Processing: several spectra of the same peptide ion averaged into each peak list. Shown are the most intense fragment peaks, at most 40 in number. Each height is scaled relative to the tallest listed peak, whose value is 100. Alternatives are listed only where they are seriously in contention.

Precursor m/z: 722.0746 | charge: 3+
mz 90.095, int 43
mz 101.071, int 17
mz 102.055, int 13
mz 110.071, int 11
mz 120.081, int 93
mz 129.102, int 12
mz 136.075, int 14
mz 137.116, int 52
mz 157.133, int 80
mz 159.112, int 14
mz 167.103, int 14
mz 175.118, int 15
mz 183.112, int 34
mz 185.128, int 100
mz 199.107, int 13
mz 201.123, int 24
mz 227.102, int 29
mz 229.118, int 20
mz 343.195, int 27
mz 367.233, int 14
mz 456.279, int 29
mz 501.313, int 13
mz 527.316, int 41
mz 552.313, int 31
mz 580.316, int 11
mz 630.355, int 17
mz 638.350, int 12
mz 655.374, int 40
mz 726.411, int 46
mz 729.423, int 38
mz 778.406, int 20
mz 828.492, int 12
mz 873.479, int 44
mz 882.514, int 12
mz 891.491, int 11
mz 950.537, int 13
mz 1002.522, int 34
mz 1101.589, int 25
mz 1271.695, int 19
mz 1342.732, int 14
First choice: ALLSVSDK(+8)AGIVEFAQALSAR(+10) [99%]
Formula: C83[13C]12H160N20[15N]6O30 | Monoisotopic mass: 2163.2018 Da | Matched intensity: 66%
Ions assigned: 101.071: imm. Q | 102.055: imm. E | 120.081: imm. F | 157.133: a2 | 183.112: LS-H2O internal | 185.128: b2 | 201.123: LS internal | 229.118: VE internal | 343.195: y3 | 367.233: b4-H2O | 456.279: y4 | 527.316: y5 | 638.350: y6-NH3 | 655.374: y6 | 726.411: y7 | 873.479: y8 | 950.537: b10 | 1002.522: y9 | 1101.589: y10 | 1271.695: y12 | 1342.732: y13

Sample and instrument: The sample analysed here came from Escherichia coli. Fragmentation type: HCD.